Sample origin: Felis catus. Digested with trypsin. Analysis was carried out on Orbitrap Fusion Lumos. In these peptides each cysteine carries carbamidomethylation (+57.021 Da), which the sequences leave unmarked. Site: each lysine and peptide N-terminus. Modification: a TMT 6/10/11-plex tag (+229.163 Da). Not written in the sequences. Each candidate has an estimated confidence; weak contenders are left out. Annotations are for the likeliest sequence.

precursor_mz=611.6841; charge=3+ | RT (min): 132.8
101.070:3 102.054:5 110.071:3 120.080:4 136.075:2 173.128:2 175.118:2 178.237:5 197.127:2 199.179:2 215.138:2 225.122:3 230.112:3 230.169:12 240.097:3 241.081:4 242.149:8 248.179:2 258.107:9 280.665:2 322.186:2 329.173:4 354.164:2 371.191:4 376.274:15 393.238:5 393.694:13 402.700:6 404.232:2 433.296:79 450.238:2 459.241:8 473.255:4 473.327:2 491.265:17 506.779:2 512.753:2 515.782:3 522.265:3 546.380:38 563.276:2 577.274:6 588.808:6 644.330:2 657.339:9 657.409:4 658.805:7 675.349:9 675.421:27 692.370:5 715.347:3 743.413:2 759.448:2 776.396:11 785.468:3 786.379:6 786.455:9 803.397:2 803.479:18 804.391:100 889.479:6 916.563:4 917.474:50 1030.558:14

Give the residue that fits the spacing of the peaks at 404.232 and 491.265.
The distance between the peaks is 87.033, which fits the residue mass of serine (S), 87.032.

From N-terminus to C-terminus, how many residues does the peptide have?
Residues: 13.

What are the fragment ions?
  101.07 imm. Q
  102.05 imm. E
  230.11 int(QE-CO)
  230.17 whole tag
  240.10 int(QE-H2O)
  242.15 int(LQ)
  258.11 int(QE)
  371.19 int(LQE)
  376.27 y1
  393.24 y5-H2O(2+)
  404.23 b2
  433.30 y2
  473.26 b3-H2O
  491.27 b3
  546.38 y3
  657.34 b5-H2O
  657.41 y4-H2O
  675.35 b5
  675.42 y4
  776.40 a6
  785.47 y5-H2O
  786.38 b6-H2O
  786.46 y5-NH3
  803.48 y5
  804.39 b6
  889.48 a7
  916.56 y6
  917.47 b7
  1030.56 b8

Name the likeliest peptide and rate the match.
#1 SSSPSEILQELGK, very high

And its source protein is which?
glutaminase (GLS, A0ABI7ZHV7), residues 73 to 85.

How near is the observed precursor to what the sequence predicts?
Expected m/z 611.6838; deviation +0.4 ppm.

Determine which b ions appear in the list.
b2, b3, b5, b6, b7 and b8.